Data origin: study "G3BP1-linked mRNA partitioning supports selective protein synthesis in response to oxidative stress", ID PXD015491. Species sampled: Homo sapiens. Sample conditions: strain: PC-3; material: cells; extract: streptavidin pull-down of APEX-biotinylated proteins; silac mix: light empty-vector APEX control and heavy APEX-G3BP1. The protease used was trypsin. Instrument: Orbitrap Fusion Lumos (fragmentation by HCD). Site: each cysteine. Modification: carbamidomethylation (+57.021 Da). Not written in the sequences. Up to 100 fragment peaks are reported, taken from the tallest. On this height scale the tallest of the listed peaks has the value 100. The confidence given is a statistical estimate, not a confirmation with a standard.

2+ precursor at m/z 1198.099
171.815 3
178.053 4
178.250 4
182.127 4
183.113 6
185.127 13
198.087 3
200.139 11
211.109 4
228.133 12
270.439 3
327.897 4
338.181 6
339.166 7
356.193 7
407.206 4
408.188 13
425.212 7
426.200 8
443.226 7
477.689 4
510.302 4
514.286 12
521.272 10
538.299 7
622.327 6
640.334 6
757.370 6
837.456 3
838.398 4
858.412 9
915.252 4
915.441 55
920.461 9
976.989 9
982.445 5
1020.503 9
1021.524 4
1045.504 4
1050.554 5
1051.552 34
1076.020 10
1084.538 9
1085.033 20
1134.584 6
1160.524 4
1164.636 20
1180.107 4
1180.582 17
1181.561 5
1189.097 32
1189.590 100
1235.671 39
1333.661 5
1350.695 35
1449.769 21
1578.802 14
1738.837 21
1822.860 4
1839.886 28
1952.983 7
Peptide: QVQSLTCEVDALK[Label:13C(6)15N(2)]GTNESLER[Label:13C(6)15N(4)] [confident]
Mods: a heavy SILAC label on K13 and a heavy SILAC label on R21
Calculated monoisotopic mass: 2394.1816 Da
Backbone bonds with an ion: 16 of 20
Protein: Vimentin (VIM, P08670)
Taxon: Homo sapiens
Stretches of unproven order: Q1-V2, N16-E17, S18-E20
Matched peaks: y1 = 185.127, a2 = 200.139, b2-NH3 = 211.109, b2 = 228.133, b3-H2O = 338.181, b3-NH3 = 339.166, b3 = 356.193, b4-H2O = 425.212, b4-NH3 = 426.200, b4 = 443.226, y4 = 514.286, b5-H2O = 538.299, b6-NH3 = 640.334, y6 = 757.370, y7 = 858.412, y8 = 915.441, y17(2+) = 976.989, y18(2+) = 1020.503, b9 = 1045.504, y9 = 1051.552, y19-NH3(2+) = 1076.020, y19(2+) = 1084.538, y19(2+)+i = 1085.033, b10 = 1160.524, y10 = 1164.636, precursor-H2O(2+) = 1189.097, precursor-NH3(2+) = 1189.590, y11 = 1235.671, y12-NH3 = 1333.661, y12 = 1350.695, y13 = 1449.769, y14 = 1578.802, y15 = 1738.837, y16-NH3 = 1822.860, y16 = 1839.886, y17 = 1952.983